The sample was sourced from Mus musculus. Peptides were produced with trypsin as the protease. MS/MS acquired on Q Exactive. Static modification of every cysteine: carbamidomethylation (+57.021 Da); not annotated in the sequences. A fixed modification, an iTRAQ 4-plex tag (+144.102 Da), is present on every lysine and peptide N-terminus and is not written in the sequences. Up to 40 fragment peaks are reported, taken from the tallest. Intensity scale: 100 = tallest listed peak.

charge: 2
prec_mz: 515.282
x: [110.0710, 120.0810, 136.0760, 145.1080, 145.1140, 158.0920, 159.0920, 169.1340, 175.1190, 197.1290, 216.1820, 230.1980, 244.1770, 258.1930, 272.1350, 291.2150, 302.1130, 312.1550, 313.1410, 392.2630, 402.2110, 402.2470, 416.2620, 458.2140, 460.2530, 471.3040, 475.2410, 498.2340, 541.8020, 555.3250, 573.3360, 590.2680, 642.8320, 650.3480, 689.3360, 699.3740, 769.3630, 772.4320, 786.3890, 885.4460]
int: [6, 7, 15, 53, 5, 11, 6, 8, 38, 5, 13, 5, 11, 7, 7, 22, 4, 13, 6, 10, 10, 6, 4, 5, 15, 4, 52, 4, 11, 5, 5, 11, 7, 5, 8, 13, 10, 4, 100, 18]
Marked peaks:
- 175.1190: y1
- 475.2410: y3
- 590.2680: y4
- 689.3360: y5
- 786.3890: y6
- 244.1770: b1
- 555.3250: b4
- 158.0920: y1-NH3
- 272.1350: y2-NH3
- 458.2140: y3-NH3
- 769.3630: y6-NH3
- 216.1820: a1
- 169.1340: int. PV-CO
- 197.1290: int. PV
- 302.1130: int. DW
- 312.1550: int. PVD
- 498.2340: int. PVDW
- 159.0920: imm W
- 145.1080: whole tag
Likeliest peptide: VPVDWNR [98%]
Calculated monoisotopic mass: 1028.5525 Da
Intensity explained: 66%
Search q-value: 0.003
Species: Mus musculus